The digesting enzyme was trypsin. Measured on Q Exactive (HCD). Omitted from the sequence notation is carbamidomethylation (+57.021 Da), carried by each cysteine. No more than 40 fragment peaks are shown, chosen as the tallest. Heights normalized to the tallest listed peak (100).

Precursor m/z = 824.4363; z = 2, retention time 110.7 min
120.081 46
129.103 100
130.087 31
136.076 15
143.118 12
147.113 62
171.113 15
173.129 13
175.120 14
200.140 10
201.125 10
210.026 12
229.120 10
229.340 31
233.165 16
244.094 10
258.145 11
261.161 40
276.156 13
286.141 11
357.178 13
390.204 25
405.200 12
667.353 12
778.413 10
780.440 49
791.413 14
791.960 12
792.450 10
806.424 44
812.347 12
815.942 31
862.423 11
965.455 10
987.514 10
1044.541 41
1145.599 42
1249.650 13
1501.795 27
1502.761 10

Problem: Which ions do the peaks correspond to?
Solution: y1 +K at 147.113, y2 +E at 276.156, y3 +E at 405.200, y8 at 987.514, y9 +G at 1044.541, b2 +LF at 261.161, b3 +E at 390.204, y1-H2O at 129.103, y1-NH3 at 130.087, y2-H2O at 258.145, a2 at 233.165, imm. F at 120.081

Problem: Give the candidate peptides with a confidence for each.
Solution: LFELTGVRTPEEEK
Confidence: near certain

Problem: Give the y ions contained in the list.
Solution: y1, y2, y3, y8 and y9.

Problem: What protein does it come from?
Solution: VIP36-like protein (Lman2l, P59481), residues 270 to 283.